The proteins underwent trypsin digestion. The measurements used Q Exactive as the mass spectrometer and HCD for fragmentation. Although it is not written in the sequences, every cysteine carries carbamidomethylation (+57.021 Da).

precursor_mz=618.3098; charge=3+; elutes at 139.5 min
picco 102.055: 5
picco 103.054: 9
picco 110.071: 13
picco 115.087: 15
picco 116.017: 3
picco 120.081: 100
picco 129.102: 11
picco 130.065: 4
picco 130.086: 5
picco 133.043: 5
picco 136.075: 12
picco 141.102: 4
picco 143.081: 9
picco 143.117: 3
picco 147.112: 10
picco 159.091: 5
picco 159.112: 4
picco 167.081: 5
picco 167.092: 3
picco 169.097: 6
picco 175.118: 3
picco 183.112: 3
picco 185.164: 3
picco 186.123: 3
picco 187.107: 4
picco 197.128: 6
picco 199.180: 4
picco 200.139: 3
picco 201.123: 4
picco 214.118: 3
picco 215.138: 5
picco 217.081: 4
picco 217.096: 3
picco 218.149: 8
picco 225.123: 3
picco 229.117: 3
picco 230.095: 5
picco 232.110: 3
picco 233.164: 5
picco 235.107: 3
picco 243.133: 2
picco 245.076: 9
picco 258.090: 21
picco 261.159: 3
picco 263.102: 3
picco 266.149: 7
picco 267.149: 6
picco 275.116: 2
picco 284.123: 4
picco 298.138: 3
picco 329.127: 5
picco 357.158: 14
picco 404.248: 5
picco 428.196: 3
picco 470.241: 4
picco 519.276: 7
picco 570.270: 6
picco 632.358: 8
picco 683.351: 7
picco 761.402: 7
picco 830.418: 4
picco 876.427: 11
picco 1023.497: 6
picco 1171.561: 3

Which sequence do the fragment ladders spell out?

The precursor at m/z 618.3098 with charge 3+ has a neutral mass of 1851.908 Da.

Reading from the C-terminal end, the y series starts at water plus a proton (19.018):
y1 147.112: +128.094 = K
y2 218.149: +71.037 = A
y(n) 404.248: +186.099 = possibly W, or S + V (order not shown)
y(n) 519.276: +115.028 = D
y(n) 632.358: +113.082 = L/I
y(n) 761.402: +129.044 = E
y(n) 876.427: +115.025 = D
y(n) 1023.497: +147.070 = F
Last y ion to MH+: 829.42 = an unread stretch

b series | from N-terminus | start H+ (1.007):
b2 143.081: +142.074 = a gap consistent with A + A
b3 214.118: +71.037 = A
b(n) 570.270: +356.152 = an unread stretch
b(n) 683.351: +113.081 = L/I
b(n) 830.418: +147.067 = F

Combined: <142.074>A<356.152>LFFDELD<186.099>AK. These steps give only the mass of each gap. Any L could be I.

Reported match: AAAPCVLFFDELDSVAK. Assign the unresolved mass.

Gap 142.074 -> AA (142.074)
Gap 356.152 -> PC(+57.02)V (356.152)
Gap 186.099 -> SV (186.100)
Total: 1851.908 Da calculated, 1851.908 Da from the precursor.

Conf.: 99%
Ions assigned: 147.11 y1; 218.15 y2; 159.11 y3^2; 404.25 y4; 519.28 y5; 632.36 y6; 761.40 y7; 876.43 y8; 1023.50 y9; 143.08 b2; 214.12 b3; 570.27 b6; 683.35 b7; 830.42 b8; 129.10 y1-H2O; 130.09 y1-NH3; 200.14 y2-H2O; 201.12 y2-NH3; 115.09 a2; 186.12 a3; 141.10 internal AP-CO; 169.10 internal AP; 187.11 internal SV; 215.14 internal EL-CO; 217.08 internal DE-CO; 225.12 internal EL-H2O; 229.12 internal LD; 230.10 internal PC-CO; 233.16 internal LF-CO; 235.11 internal FD-CO; 243.13 internal EL; 245.08 internal DE; 258.09 internal PC; 261.16 internal LF; 263.10 internal FD; 329.13 internal APC; 357.16 internal PCV; 428.20 internal APCV; 470.24 internal PCVL; 102.06 imm. E; 120.08 imm. F; 133.04 imm. C(cam)